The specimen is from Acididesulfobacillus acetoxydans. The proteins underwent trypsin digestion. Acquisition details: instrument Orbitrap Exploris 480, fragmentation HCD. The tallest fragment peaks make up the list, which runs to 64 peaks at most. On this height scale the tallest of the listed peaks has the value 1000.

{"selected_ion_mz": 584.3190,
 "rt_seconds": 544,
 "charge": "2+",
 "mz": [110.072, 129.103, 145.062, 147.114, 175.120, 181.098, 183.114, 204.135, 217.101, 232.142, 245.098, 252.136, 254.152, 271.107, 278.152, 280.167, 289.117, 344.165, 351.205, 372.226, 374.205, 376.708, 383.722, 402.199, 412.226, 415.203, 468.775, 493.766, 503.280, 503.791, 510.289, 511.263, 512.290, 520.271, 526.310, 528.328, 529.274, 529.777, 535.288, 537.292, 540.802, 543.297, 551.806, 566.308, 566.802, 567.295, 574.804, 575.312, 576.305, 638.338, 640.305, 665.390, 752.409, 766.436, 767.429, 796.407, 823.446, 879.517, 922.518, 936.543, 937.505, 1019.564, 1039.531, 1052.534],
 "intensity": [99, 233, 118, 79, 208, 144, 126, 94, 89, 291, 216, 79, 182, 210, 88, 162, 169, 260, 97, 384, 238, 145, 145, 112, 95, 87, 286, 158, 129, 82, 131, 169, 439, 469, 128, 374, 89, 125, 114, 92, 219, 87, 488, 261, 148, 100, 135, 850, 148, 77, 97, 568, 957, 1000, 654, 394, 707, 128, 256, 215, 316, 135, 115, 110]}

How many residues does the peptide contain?
12 residues long.

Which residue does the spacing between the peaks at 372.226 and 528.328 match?
The gap comes to 156.102. The residue that fits is arginine (R), residue mass 156.101.

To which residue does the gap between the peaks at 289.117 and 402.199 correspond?
It works out to 113.082, which fits leucine or isoleucine (L/I) (residue mass 113.084).

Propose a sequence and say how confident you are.
SGSGLTHRPAGK
Reliability: near certain
Not ruled out: none

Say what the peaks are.
110.072: Imm-H, 129.103: y1-H2O, 145.062: b2, 147.114: y1, 204.135: y2, 271.107: b4-H2O, 289.117: b4, 372.226: y4, 374.205: a5, 383.722: y7++, 402.199: b5, 468.775: y9++, 503.280: y10-H2O++, 511.263: b11++, 512.290: y10++, 528.328: y5, 540.802: y11++, 575.312: precursor-H2O++, 640.305: b7, 665.390: y6, 766.436: y7, 796.407: b8, 879.517: y8, 936.543: y9